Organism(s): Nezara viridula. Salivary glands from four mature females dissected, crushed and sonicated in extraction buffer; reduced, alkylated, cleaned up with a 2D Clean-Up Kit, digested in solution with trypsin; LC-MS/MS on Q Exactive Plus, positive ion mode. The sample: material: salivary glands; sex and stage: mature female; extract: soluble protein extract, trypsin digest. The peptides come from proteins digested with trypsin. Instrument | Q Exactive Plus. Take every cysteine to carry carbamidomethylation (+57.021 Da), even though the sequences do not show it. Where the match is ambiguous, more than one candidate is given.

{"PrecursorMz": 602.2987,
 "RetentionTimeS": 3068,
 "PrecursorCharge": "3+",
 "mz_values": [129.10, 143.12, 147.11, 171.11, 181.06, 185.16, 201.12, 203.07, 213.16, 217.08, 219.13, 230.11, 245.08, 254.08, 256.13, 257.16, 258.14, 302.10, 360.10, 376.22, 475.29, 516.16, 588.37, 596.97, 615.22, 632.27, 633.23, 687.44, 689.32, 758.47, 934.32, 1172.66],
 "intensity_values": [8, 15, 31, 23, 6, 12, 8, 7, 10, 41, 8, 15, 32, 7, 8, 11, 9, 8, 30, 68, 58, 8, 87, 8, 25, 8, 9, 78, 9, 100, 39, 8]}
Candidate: DEDSSVADDIAVLVTQK [high]
Error: +0.3 ppm
Protein: Peptidase S1 domain-containing protein (NEZAVI_LOCUS10084, A0A9P0HFL5)
Protein positions: 111-127
Organism: Nezara viridula
Observed mass: 1803.874 Da
Annotated peaks: 129.10 is y1-H2O, 143.12 is internal VA-CO, 147.11 is y1, 171.11 is internal VA, 185.16 is internal VL-CO, 201.12 is internal VT, 203.07 is internal DS, 213.16 is internal VL, 217.08 is a2, 230.11 is internal TQ, 245.08 is b2, 257.16 is y2-H2O, 258.14 is y2-NH3, 302.10 is internal ADD, 360.10 is b3, 376.22 is y3, 475.29 is y4, 516.16 is b5-H2O, 588.37 is y5, 615.22 is b6-H2O, 633.23 is b6, 687.44 is y6, 758.47 is y7, 934.32 is b9, 1172.66 is y11